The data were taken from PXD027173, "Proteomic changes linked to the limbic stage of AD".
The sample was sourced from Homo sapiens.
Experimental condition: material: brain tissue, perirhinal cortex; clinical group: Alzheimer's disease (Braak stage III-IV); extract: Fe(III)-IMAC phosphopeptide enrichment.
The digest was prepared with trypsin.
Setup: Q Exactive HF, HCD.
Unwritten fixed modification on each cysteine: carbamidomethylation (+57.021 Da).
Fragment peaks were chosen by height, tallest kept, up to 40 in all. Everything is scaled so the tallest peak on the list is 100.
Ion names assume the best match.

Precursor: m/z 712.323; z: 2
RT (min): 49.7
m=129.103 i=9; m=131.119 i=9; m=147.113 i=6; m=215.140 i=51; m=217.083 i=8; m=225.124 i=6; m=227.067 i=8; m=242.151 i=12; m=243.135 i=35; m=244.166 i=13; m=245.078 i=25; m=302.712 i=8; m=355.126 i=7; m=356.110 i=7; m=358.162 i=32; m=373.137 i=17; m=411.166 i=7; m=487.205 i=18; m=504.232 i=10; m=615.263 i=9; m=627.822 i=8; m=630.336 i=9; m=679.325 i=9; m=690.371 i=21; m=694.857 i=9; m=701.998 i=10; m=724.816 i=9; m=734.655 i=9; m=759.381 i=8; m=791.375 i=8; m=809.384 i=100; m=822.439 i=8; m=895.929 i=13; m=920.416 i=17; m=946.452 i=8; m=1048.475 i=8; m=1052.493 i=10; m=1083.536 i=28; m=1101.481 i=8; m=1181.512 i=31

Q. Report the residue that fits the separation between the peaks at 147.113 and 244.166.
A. The two peaks differ by 97.053; this matches proline (P), residue mass 97.053.

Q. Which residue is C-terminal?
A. K = lysine.

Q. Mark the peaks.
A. 147.113 [y1]; 244.166 [y2]; 411.166 [y3]; 809.384 [y7]; 1181.512 [y10]; 243.135 [b2]; 358.162 [b3]; 487.205 [b4]; 615.263 [b5]; 129.103 [y1-H2O]; 791.375 [y7-H2O]; 920.416 [y8-NH3]; 1048.475 [y9-H2O]; 1083.536 [y10-H3PO4]; 225.124 [b2-H2O]; 215.140 [a2]; 217.083 [int ED-CO]; 227.067 [int ED-H2O]; 245.078 [int ED]; 355.126 [int DEQ-H2O]; 373.137 [int DEQ]

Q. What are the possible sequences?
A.
  LEDEQPSTLS[+79.9663]PK (prob. 98%)

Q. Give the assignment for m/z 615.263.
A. m/z 615.263 is due to b5, that is, the first 5 residues (LEDEQ), charge 1+.

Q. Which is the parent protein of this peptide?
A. Isoform 2 of Calcium-activated potassium channel subunit alpha-1 (KCNMA1, Q12791-2), residues 698 to 709.

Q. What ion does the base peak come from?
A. At m/z 809.384 the ion is y7, which denotes the last 7 residues (PSTLSPK), charge 1+.